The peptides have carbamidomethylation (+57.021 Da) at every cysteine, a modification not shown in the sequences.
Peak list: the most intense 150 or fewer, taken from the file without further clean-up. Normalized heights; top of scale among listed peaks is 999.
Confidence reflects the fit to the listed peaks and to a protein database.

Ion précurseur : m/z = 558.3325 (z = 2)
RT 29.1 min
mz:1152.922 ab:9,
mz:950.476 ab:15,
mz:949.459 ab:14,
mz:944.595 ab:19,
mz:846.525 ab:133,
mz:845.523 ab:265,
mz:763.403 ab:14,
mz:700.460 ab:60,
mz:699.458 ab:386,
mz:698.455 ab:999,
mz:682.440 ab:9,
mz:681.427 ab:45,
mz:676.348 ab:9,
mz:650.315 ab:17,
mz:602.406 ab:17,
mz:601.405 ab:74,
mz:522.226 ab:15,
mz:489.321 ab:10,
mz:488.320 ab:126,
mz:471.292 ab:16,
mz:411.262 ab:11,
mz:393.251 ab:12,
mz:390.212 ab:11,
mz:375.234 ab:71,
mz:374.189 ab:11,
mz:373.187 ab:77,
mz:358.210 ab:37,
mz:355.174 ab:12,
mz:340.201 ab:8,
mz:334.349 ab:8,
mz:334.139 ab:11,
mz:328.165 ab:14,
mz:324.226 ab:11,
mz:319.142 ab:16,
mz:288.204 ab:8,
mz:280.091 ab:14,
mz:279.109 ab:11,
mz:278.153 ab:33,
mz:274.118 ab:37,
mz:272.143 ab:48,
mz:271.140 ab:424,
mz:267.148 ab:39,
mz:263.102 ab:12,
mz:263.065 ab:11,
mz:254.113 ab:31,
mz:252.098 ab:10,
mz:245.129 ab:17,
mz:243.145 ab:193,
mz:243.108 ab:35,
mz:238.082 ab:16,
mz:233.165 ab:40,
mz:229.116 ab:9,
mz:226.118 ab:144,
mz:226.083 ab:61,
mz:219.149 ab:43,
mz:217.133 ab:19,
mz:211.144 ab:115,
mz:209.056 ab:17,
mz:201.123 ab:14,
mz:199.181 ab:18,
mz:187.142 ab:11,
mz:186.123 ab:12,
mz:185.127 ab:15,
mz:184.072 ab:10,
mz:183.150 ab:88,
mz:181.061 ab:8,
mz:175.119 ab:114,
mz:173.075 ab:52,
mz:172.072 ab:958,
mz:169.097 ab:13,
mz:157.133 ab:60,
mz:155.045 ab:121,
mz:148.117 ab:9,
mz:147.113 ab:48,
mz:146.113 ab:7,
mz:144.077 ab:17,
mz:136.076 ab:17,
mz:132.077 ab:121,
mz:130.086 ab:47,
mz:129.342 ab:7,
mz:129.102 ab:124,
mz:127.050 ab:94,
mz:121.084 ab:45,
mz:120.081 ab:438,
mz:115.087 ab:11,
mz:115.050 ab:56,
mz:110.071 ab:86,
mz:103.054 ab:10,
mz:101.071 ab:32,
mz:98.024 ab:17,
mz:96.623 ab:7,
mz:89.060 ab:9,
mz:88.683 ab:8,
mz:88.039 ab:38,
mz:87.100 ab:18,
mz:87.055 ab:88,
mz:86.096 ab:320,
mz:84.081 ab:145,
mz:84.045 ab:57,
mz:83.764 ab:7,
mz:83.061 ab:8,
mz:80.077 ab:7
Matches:
#1 GNVFPLISLR	very high
Formula: C52H86N14O13
Precursor error: +0.5 ppm
Intensity explained: 74%
Bond coverage: 8 of 9
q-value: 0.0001
Protein: Chemotaxis protein CheW (cheW, O25152)
Residues: 74-83
Protein's organism: Helicobacter pylori
Annotation:
86.096,Imm-L/I
87.055,Imm-N
87.100,Imm-L/I iso1
120.081,Imm-F
121.084,Imm-F iso1
144.077,a2
155.045,b2-NH3
172.072,b2
173.075,b2 iso1
175.119,y1
183.150,int(PL-CO)
201.123,int(IS)
211.144,int(PL)
217.133,int(FP-CO)
243.145,a3
245.129,int(FP)
254.113,b3-NH3
271.140,b3
272.143,b3 iso1
288.204,y2
324.226,int(PLI)
358.210,y3-NH3
375.234,y3
411.262,int(PLIS)
471.292,y4-NH3
488.320,y4
489.321,y4 iso1
601.405,y5
602.406,y5 iso1
681.427,y6-NH3
698.455,y6
699.458,y6 iso1
700.460,y6 iso2
845.523,y7
846.525,y7 iso1
944.595,y8
Further peaks fit a co-eluting peptide: NQALFFDAIKDEMK/3 at m/z 557.28, with y1 147.113, b2 243.108, y2 278.153, y4 522.226, y5 650.315, y6 763.403, y8 949.459

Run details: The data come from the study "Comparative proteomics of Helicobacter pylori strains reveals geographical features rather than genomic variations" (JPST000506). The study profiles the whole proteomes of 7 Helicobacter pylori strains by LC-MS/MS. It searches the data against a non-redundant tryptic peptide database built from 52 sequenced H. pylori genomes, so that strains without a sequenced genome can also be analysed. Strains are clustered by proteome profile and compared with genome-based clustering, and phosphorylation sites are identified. The sample: organism: Helicobacter pylori. Protease used: trypsin.